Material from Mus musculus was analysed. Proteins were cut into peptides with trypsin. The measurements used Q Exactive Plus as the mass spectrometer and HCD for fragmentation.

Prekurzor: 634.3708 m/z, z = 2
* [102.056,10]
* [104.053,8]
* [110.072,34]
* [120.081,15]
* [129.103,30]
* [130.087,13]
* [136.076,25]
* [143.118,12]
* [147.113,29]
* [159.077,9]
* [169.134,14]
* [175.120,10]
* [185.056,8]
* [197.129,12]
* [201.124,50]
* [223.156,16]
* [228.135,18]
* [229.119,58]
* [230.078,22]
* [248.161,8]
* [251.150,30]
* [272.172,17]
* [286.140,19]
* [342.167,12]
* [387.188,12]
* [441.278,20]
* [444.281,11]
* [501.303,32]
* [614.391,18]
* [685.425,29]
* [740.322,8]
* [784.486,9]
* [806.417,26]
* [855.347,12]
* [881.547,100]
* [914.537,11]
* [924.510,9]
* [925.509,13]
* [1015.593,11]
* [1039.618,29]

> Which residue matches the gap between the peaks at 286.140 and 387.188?
For a gap of 101.048, the match is threonine (T), with residue mass 101.048.

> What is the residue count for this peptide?
The peptide is 13 residues long.

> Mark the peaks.
y9 at 881.547; b2 at 229.119; a2 at 201.124; y5 at 501.303; y1-18 at 129.103; y7 at 685.425; y1 at 147.113; y11 at 1039.618; y9^2+ at 441.278; b3 at 286.140; y6 at 614.391; internal-PV-28 at 169.134; y1-17 at 130.087; b4 at 387.188; internal-PV at 197.129; y4 at 444.281; E immonium at 102.056; internal-GT at 159.077; y2 at 248.161

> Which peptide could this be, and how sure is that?
#1 VEGTPVALGPVTK 0.99

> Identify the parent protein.
Transcription initiation factor TFIID subunit 4B (Taf4b, G5E8Z2), residues 35 to 47.

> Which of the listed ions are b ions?
b2, b3 and b4.

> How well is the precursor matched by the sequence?
The calculated m/z comes out at 634.3665, for an error of +6.9 ppm.